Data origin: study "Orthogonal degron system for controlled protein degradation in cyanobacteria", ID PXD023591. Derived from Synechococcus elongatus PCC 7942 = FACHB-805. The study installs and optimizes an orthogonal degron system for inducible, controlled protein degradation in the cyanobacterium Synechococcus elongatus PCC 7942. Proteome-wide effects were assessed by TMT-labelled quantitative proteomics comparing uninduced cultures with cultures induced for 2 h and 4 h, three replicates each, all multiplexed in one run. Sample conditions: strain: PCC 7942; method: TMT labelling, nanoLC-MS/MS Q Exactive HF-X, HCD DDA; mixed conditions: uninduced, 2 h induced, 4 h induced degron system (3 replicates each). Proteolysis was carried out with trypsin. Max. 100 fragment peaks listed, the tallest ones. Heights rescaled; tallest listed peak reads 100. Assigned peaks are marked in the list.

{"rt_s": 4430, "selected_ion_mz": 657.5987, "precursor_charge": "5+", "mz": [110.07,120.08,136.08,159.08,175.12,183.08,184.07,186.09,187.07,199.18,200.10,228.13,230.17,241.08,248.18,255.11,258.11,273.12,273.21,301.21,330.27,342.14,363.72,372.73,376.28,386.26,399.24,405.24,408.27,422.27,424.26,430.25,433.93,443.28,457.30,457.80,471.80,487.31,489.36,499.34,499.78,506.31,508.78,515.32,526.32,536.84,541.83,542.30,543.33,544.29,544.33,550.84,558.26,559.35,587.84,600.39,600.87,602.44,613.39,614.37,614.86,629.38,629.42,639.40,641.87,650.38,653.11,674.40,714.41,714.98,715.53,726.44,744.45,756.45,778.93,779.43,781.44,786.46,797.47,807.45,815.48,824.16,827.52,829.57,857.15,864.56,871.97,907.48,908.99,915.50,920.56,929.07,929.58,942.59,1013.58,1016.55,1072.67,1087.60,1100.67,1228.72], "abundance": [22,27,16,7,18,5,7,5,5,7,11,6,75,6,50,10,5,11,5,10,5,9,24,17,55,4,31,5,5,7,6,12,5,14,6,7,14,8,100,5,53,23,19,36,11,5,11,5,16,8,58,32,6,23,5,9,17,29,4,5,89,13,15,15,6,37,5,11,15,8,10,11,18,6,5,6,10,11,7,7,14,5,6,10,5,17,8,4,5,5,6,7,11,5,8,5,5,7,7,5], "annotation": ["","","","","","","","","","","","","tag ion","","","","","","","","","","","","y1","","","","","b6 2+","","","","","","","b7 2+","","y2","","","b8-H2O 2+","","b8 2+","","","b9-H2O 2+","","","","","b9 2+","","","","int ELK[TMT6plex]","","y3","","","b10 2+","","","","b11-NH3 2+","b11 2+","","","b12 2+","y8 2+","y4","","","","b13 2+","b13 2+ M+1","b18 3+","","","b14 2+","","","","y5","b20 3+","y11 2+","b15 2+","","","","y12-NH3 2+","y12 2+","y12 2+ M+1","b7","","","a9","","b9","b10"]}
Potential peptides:
1. [TMT6plex]-RVSLGTVSAQAQEGELK[TMT6plex]ELNLILK[TMT6plex], 0.99
Molecular formula: C137[13C]12H258N35[15N]3O43 | Monoisotopic mass: 3282.9484 Da | Error: +2.7 ppm | Intensity explained: 45% | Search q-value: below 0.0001 | Neutral mass: 3282.957 Da | Stretches of unproven order: R1-T6, K17-E18